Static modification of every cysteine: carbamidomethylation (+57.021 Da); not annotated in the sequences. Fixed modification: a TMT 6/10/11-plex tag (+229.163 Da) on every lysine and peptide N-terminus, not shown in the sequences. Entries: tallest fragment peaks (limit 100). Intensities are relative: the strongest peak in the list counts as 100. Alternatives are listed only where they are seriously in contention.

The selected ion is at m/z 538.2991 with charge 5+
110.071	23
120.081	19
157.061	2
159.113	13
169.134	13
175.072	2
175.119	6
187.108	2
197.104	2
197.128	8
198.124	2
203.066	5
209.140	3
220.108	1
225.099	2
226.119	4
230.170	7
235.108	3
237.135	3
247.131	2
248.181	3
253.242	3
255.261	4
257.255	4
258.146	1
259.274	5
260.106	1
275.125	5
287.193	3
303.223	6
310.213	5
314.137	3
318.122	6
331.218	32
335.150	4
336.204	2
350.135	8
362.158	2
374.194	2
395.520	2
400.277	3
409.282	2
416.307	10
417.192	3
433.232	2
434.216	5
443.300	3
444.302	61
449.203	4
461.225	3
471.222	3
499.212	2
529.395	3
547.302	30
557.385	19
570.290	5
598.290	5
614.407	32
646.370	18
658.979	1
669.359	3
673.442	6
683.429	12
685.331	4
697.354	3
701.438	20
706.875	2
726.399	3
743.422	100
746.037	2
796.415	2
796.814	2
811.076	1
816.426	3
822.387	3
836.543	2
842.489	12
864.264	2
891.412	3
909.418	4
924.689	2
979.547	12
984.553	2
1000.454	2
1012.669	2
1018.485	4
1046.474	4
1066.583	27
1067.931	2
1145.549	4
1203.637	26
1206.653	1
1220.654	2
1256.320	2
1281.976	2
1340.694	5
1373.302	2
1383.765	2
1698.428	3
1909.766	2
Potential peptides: {"TLLGSVSDFVVHHSHVPVLVCR": "99%"}
Mods: only the fixed ones; Elemental formula: C118[13C]4H196N33[15N]O32S; Theoretical neutral mass: 2686.4580 Da; Precursor error: +0.4 ppm; Share of listed intensity explained: 82%; Cleavages seen: 16 of 21; Protein: UspA domain-containing protein (MGAL_10B072729, A0A8B6GM25); Measured neutral mass: 2686.459 Da; Stretches of unproven order: V6-V11
Ion assignments:
mz,ion
743.42,y(6)
444.30,b(2)
614.41,b(4)
331.22,b(1)
547.30,y(4)
1066.58,y(9)
1203.64,y(10)
110.07,imm. H
701.44,b(5)
557.39,b(3)
120.08,imm. F
646.37,y(5)
169.13,internal VP-CO
159.11,internal SV-CO
979.55,y(8)
683.43,b(5)-H2O
842.49,y(7)
416.31,a(2)
350.14,internal SDF
197.13,internal VP
230.17,intact tag
318.12,y(2)-NH3
175.12,y(1)
673.44,a(5)
303.22,a(1)
434.22,y(3)
1340.69,y(11)
275.13,internal HH
310.21,internal PVL
203.07,internal SD
449.20,internal VSDF
335.15,y(2)
209.14,internal VH-CO
461.23,internal VHHS
726.40,y(6)-NH3
237.14,internal VH
417.19,y(3)-NH3
529.40,a(3)
374.19,internal VHH
984.55,b(8)-H2O
187.11,internal SV
197.10,internal HS-CO
247.13,internal HH-CO
175.07,internal SD-CO
225.10,internal HS
362.16,internal HHS
336.20,internal VVH
409.28,internal VPVL
499.21,internal HHSH
258.15,internal LGS
260.11,internal VC

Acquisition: The origin of the sample is Mytilus galloprovincialis. The sample: run type: fraction series; material: gills; mixed conditions: control, solvent control (acetone) and TDCPP 10 µg/L at 7 and 28 days; extract: high pH reversed-phase peptide fraction; fraction: fraction 8. The proteins were cleaved with trypsin. Instrument = LTQ Orbitrap Elite.